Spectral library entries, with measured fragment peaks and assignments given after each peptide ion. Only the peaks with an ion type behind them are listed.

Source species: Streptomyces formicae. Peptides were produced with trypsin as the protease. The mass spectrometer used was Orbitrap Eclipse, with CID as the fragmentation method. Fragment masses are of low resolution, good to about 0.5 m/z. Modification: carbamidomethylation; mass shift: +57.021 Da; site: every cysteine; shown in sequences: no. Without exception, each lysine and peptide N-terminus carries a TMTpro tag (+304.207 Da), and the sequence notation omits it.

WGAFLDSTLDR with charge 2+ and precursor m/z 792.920
463.3/127 = a1
491.3/215 = b1
548.3/51 = b2
574.2/37 = y5-NH3
591.3/874 = y5
592.3/59 = y5 M+1
619.3/145 = b3
706.3/53 = y6
766.4/129 = b4
783.9/196 = precursor-H2O++
819.4/44 = y7
879.5/105 = b5
966.5/108 = y8
994.5/999 = b6
995.5/145 = b6 M+1
1094.6/541 = y10
1095.5/75 = y10 M+1
1164.6/52 = b8-H2O
1295.7/42 = b9
1410.7/508 = b10
1411.7/74 = b10 M+1
Match confidence: 0.99

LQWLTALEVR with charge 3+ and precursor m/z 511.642
159.0/40 = Imm-W
175.1/34 = y1
274.2/283 = y2
344.7/130 = y6++
401.3/84 = y7++
403.2/214 = y3
404.2/46 = y3 M+1
418.3/54 = b1
423.3/992 = b4++
464.9/232 = b5-H2O++
473.7/371 = b5++
500.3/981 = b6-H2O++
505.7/999 = precursor-H2O+++
516.3/226 = y4
517.3/61 = y4 M+1
546.3/185 = b2
547.2/36 = b2 M+1
565.8/215 = b7++
587.4/313 = y5
588.3/51 = y5 M+1
621.4/198 = b8-H2O++
630.3/117 = b8++
679.9/75 = b9++
688.4/745 = y6
689.3/196 = y6 M+1
732.5/349 = b3
733.4/82 = b3 M+1
801.5/47 = y7
845.4/73 = b4
846.6/22 = b4 M+1
969.5/36 = y8-H2O
Match confidence: 0.99

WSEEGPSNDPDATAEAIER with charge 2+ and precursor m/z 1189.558
463.2/20 = a1
491.3/45 = b1
688.4/24 = y6
707.4/91 = b3
708.4/30 = b3 M+1
789.4/20 = y7
836.4/178 = b4 or y16++
860.5/288 = y8
861.5/163 = y8 M+1
893.4/106 = b5
894.3/58 = b5 M+1
1054.5/48 = y10-H2O
1072.5/999 = y10
1288.7/45 = b9-H2O
1289.6/59 = b9-NH3
1290.6/46 = b9-NH3 M+1
1301.5/23 = y12
1302.5/22 = y12 M+1
1306.6/808 = b9
1485.7/52 = y14
1501.6/26 = b11-NH3
1518.7/113 = b11
1542.7/87 = y15
1672.8/73 = b13-H2O
1673.9/21 = b13-H2O M+1
1887.8/26 = y18
Match confidence: 0.99

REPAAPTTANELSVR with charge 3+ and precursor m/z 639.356
415.2/179 = b5++
474.4/390 = y4
544.3/231 = y10++
573.3/223 = b2-NH3
600.3/320 = b9++
633.4/513 = precursor-H2O+++
657.4/253 = b10++
717.4/197 = y6
722.1/999 = b11++
778.3/144 = b12++
788.4/146 = y7
812.4/284 = b5-NH3
812.9/221 = b13-H2O++
822.3/246 = b13++
829.4/224 = b5
889.4/142 = y8
1087.6/367 = y10
1326.7/150 = y13
Match confidence: 0.99